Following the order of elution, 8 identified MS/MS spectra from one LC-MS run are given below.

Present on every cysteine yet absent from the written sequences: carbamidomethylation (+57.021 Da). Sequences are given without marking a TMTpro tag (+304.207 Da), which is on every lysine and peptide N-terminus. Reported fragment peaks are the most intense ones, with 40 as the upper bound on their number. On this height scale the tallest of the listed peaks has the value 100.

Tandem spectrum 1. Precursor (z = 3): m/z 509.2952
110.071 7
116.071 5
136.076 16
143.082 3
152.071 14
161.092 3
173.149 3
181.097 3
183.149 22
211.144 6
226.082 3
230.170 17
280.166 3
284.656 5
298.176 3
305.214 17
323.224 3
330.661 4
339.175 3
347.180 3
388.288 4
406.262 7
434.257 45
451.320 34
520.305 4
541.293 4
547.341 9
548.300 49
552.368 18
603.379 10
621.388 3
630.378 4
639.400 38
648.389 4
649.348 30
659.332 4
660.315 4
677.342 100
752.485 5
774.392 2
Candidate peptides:
#1 ENEPLSTK (prob. 99%)
Bonds covered: 7 of 7; Observed mass: 1524.864 Da
Peak annotations: {"b3+": 677.342, "b2+": 548.300, "b1+": 434.257, "y3+": 639.400, "y1+": 451.320, "a3+": 649.348, "PL-CO internal": 183.149, "y2+": 552.368, "cleaved tag": 305.214, "a1+": 406.262, "PL internal": 211.144, "y4+": 752.485, "a2+": 520.305, "b3-NH3+": 660.315, "b3-H2O+": 659.332, "PLS internal": 298.176, "y3-H2O+": 621.388, "PLS-H2O internal": 280.166, "b4+": 774.392}

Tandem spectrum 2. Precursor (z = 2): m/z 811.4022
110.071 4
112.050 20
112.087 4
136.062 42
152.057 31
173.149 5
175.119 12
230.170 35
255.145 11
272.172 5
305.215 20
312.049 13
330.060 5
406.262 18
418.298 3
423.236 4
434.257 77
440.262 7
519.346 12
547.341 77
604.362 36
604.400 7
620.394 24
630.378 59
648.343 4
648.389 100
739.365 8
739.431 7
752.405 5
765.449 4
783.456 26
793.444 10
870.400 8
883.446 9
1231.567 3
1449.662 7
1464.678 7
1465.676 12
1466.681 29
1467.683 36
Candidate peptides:
#1 SSMEMPSQPAPR (prob. 90%)
Bonds covered: 5 of 11; Observed mass: 1620.790 Da
Peak annotations: {"cleaved tag": 305.215, "y1+": 175.119, "y2-NH3+": 255.145, "y8+": 883.446, "b4+": 739.365, "b5+": 870.400, "y4+": 440.262, "y7+": 752.405, "y2+": 272.172, "imm. R-NH3": 112.087, "y4-NH3+": 423.236}

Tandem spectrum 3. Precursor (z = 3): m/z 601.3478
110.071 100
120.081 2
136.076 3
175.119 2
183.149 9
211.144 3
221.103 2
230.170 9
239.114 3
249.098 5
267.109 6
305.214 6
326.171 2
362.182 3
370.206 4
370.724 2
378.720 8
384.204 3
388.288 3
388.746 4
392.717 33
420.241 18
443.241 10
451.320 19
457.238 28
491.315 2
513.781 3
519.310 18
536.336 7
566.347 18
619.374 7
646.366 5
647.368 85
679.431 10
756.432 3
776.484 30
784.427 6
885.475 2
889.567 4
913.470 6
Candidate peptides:
#1 DVQHELPLDK (prob. 99%)
Bonds covered: 9 of 9; Observed mass: 1801.022 Da
Peak annotations: {"imm. H": 110.071, "b3+": 647.368, "b4++": 392.717, "y4+": 776.484, "b5++": 457.238, "y1+": 451.320, "b2+": 519.310, "b1+": 420.241, "y2+": 566.347, "y3+": 679.431, "LP-CO internal": 183.149, "a3+": 619.374, "HE internal": 267.109, "b4+": 784.427, "b5+": 913.470, "cleaved tag": 305.214, "HE-H2O internal": 249.098, "y4++": 388.746, "y5+": 889.567, "LP internal": 211.144, "a4+": 756.432, "HE-CO internal": 239.114, "b6++": 513.781, "b4-NH3++": 384.204, "a2+": 491.315, "PLD internal": 326.171, "a5+": 885.475}

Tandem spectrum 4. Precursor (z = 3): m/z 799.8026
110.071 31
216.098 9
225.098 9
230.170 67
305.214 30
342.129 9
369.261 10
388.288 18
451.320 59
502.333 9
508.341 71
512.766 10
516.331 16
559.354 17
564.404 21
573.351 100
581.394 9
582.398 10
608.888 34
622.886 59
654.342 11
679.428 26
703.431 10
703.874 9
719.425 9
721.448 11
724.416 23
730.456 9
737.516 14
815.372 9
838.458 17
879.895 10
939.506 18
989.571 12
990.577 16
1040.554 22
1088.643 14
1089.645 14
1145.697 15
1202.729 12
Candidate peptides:
#1 KFFNVLTTNTDGK (prob. 99%)
Bonds covered: 10 of 12; Observed mass: 2396.386 Da
Peak annotations: {"b4++": 573.351, "y2+": 508.341, "y1+": 451.320, "b5++": 622.886, "cleaved tag": 305.214, "b6++": 679.428, "y4+": 724.416, "y7+": 1040.554, "y6+": 939.506, "y5+": 838.458, "b3++": 516.331, "b4+": 1145.697, "b1+": 737.516, "b1++": 369.261, "TN internal": 216.098}

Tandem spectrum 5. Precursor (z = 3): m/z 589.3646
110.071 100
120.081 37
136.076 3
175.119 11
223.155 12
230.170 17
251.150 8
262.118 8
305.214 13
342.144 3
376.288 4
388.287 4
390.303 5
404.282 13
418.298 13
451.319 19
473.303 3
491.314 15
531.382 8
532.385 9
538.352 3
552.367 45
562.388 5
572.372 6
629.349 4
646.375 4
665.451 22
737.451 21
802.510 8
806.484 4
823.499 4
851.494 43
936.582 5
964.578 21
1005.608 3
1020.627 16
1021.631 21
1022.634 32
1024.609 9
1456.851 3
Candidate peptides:
#1 VSVFNLHITK (prob. 99%)
Bonds covered: 8 of 9; Observed mass: 1765.072 Da
Peak annotations: {"imm. H": 110.071, "y2+": 552.367, "b5+": 851.494, "imm. F": 120.081, "y3+": 665.451, "b4+": 737.451, "b6+": 964.578, "y1+": 451.319, "b2+": 491.314, "b1+": 404.282, "cleaved tag": 305.214, "LH-CO internal": 223.155, "LH internal": 251.150, "FN internal": 262.118, "y4+": 802.510, "b3-H2O+": 572.372, "a6+": 936.582, "a3+": 562.388, "a5+": 823.499, "a1+": 376.288, "b2-H2O+": 473.303}

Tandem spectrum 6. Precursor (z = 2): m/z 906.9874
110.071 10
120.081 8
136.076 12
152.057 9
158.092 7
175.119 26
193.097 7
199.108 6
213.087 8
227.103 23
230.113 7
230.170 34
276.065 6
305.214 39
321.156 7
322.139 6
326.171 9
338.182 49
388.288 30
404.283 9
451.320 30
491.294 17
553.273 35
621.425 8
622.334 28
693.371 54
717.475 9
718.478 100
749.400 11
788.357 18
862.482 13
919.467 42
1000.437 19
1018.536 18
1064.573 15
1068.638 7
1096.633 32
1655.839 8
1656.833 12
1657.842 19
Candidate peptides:
#1 VETDIIVADFSSGR (prob. 90%)
Bonds covered: 5 of 13; Observed mass: 1811.960 Da
Peak annotations: {"cleaved tag": 305.214, "y5+": 553.273, "y1+": 175.119, "y10+": 1064.573, "b5+": 862.482, "b4+": 749.400, "b1+": 404.283, "imm. F": 120.081, "y1-NH3+": 158.092}

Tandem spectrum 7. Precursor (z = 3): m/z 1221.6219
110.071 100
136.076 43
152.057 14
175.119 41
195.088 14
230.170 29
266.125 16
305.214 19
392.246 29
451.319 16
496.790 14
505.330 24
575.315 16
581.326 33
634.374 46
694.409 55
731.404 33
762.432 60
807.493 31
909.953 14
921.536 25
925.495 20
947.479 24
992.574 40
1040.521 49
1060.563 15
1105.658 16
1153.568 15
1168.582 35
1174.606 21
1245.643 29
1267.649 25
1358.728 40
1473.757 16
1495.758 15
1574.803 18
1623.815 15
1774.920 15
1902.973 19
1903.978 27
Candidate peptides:
#1 SLEQYDQVLDGAHGASLTDLANLSEGVSLAER (prob. 99%)
Bonds covered: 22 of 31; Observed mass: 3661.844 Da
Peak annotations: {"imm. H": 110.071, "b4+": 762.432, "b6+": 1040.521, "b3+": 634.374, "imm. Y": 136.076, "y1+": 175.119, "y13+": 1358.728, "b7+": 1168.582, "y7+": 731.404, "b1+": 392.246, "y12+": 1245.643, "y19+ iso1": 1903.978, "b8+": 1267.649, "b2+": 505.330, "y9+": 947.479, "y11+": 1174.606, "b5+": 925.495, "y19+": 1902.973, "cleaved tag": 305.214, "y15+": 1574.803, "y5+": 575.315, "GAH internal": 266.125, "y14+": 1473.757, "y10+": 1060.563, "y17+": 1774.920, "b12+": 1623.815, "b10+": 1495.758, "HG internal": 195.088}

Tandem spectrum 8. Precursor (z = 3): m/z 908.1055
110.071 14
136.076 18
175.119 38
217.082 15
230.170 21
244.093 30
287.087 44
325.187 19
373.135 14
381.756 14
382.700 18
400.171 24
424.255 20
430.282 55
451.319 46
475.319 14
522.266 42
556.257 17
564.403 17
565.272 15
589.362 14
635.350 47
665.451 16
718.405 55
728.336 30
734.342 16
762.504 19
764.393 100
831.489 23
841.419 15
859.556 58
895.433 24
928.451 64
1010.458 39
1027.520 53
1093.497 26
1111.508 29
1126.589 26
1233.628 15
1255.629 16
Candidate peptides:
#1 GCIEMDTLNEEVVSLYNFER (prob. 99%)
Bonds covered: 14 of 19; Observed mass: 2721.295 Da
Peak annotations: {"b4+": 764.393, "y7+": 928.451, "y8+": 1027.520, "b3+": 635.350, "b2+": 522.266, "b6+": 1010.458, "y1+": 175.119, "y5+": 728.336, "NE internal": 244.093, "b7+": 1111.508, "b7-H2O+": 1093.497, "y9+": 1126.589, "b5+": 895.433, "imm. Y": 136.076, "y10+": 1255.629, "y6+": 841.419, "y4+": 565.272, "DT internal": 217.082, "NEE internal": 373.135}

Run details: Sample species: Homo sapiens. Digested with trypsin. MS/MS on Orbitrap Exploris 480, fragmentation by HCD.